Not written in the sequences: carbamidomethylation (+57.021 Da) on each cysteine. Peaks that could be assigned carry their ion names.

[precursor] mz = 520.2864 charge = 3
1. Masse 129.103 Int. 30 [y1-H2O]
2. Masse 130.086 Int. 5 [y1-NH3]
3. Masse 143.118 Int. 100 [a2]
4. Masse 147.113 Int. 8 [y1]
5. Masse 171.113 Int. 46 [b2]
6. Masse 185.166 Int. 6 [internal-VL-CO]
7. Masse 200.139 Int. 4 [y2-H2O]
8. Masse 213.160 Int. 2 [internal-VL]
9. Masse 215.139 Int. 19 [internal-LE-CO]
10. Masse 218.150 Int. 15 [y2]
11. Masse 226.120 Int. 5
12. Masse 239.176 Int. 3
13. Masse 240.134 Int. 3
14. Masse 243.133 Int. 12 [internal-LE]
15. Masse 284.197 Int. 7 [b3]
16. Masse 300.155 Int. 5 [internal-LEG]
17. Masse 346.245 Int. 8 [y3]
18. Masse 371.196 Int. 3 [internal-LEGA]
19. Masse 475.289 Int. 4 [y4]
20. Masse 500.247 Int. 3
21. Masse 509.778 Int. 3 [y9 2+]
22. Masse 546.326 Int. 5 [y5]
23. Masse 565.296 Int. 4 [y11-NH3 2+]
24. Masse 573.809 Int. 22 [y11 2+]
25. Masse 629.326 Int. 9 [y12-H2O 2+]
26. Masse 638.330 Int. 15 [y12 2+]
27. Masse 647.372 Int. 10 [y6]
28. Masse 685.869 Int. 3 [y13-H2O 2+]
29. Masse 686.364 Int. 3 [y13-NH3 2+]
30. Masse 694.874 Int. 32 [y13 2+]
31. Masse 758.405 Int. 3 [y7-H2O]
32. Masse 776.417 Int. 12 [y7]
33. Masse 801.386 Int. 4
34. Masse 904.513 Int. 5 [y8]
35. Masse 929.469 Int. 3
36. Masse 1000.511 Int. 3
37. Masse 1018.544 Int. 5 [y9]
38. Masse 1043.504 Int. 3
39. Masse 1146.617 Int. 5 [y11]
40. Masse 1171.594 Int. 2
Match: AVLEGANKETAEKAK, secure
Molecular formula: C66H115N19O24
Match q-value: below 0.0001
Measured neutral mass: 1557.837 Da

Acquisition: Organism of origin: Microbacterium sp. Cleavage enzyme: trypsin. The experiment used Q Exactive HF as its mass spectrometer.